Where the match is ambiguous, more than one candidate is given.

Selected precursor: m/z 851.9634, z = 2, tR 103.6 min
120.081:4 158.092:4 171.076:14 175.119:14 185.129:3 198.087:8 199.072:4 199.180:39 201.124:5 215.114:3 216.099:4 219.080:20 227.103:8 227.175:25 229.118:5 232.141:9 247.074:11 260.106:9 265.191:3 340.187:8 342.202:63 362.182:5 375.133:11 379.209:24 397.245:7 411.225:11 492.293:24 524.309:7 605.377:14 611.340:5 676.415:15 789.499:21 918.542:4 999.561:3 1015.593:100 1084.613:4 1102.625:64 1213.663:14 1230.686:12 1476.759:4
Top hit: LLDMQSPELAIIFGR (prob. 0.99)
PTMs: none
Calculated mass: 1701.9124 Da
Precursor error: -0.1 ppm
Share of listed intensity explained: 94%
Bond coverage: 13 of 14
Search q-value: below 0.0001
From protein: DEAD-box ATP-dependent RNA helicase CshA (cshA, A0A0B6AW52)
Residues: 234-248
Species: Priestia megaterium
Neutral mass: 1701.912 Da
Residues whose order the peaks leave open: none
What each peak is: F immonium 120.081; y1-17 158.092; y1 175.119; internal LA 185.129; internal QS-18 198.087; a2 199.180; internal LD-28 201.124; y2-17 215.114; internal QS 216.099; internal DM-28 219.080; internal PE 227.103; b2 227.175; internal LD 229.118; y2 232.141; internal DM 247.074; internal MQ 260.106; internal PEL 340.187; b3 342.202; y3-17 362.182; internal DMQ 375.133; y3 379.209; internal PELA 411.225; y4 492.293; internal PELAI 524.309; y5 605.377; y6 676.415; y7 789.499; y8 918.542; y9 1015.593; y10-18 1084.613; y10 1102.625; y11-17 1213.663; y11 1230.686; y13 1476.759

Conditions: Species sampled: Priestia megaterium NBRC 15308 = ATCC 14581. Conditions of this sample: strain: NBRC 15308 (ATCC 14581). The protease used was trypsin. The spectra were recorded on Q Exactive.